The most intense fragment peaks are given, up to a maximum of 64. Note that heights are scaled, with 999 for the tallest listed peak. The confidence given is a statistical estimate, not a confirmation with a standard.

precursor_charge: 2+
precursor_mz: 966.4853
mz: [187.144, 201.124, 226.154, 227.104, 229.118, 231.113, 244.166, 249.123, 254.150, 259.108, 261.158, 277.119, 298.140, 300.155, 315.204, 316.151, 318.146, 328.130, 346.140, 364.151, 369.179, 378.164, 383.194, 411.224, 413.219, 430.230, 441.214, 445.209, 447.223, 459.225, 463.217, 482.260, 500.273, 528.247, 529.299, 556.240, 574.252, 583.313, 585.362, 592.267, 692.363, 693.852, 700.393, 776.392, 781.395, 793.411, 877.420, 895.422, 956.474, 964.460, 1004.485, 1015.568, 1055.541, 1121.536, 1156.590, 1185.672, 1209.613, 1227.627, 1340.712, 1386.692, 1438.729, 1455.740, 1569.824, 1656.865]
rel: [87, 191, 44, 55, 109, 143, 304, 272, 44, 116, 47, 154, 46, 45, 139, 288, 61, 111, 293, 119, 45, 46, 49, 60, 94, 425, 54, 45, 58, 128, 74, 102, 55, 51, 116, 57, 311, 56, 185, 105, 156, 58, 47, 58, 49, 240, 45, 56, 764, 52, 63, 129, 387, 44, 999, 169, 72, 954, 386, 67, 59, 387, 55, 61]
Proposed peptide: EFSLDLATVYTYVDAPK
Reliability: secure
Modified residues: none
Formula: C90H134N18O29
Calculated mass: 1930.9564 Da
Precursor error: -0.2 ppm
Matched intensity: 76%
Backbone bonds with an ion: 14 of 16
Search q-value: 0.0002
Source protein: Superkiller protein 3 (SKI3, P17883)
Location: 472-488
Precursor neutral mass: 1930.956 Da
Assigned peaks: int. SL at 201.12 | y(2)-H2O at 226.15 | int. LD at 229.12 | y(2) at 244.17 | a(2) at 249.12 | b(2)-H2O at 259.11 | b(2) at 277.12 | int. SLD-H2O at 298.14 | int. DLA at 300.16 | y(3) at 315.20 | int. SLD at 316.15 | b(3)-H2O at 346.14 | b(3) at 364.15 | int. YVD at 378.16 | int. VDAP at 383.19 | y(4) at 430.23 | b(4)-H2O at 459.23 | int. FSLD at 463.22 | y(5) at 529.30 | b(5)-H2O at 574.25 | b(5) at 592.27 | y(6) at 692.36 | y(7) at 793.41 | y(8) at 956.47 | y(9) at 1055.54 | y(10) at 1156.59 | y(11)-H2O at 1209.61 | y(11) at 1227.63 | y(12) at 1340.71 | y(13) at 1455.74

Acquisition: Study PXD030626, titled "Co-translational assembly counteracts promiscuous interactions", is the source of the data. Sample organism: Saccharomyces cerevisiae. Conditions of this sample: material: affinity pull-down eluate. Enzymatic digestion was performed using trypsin. Instrument | Orbitrap Fusion Lumos. The peak lists were processed by MaxQuant, which moves fragments of known charge to their 1+ m/z.